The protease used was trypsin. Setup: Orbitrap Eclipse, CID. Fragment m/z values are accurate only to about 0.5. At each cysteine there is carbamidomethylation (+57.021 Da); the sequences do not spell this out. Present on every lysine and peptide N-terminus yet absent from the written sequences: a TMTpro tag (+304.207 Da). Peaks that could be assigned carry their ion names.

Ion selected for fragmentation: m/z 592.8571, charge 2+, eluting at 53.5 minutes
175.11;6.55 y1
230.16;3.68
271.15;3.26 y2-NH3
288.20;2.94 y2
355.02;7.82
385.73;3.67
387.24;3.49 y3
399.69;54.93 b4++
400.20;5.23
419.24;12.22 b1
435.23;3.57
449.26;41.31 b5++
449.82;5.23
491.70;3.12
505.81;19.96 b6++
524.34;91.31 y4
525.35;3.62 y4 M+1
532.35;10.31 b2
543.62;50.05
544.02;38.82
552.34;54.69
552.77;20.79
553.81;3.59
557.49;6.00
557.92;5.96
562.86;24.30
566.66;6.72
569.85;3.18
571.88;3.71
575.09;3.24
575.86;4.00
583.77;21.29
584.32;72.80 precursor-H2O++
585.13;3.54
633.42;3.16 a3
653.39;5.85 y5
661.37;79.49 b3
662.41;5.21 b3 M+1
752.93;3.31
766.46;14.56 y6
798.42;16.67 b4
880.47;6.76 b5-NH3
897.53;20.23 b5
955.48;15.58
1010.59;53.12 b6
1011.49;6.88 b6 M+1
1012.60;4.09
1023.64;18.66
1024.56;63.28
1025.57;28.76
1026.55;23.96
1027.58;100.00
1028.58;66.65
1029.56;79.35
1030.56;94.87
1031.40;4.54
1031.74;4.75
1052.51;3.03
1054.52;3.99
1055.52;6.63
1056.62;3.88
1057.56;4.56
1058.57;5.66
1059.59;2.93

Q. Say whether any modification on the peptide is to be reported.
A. Nope.

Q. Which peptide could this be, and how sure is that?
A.
1. NLEHVLR	confident, 99%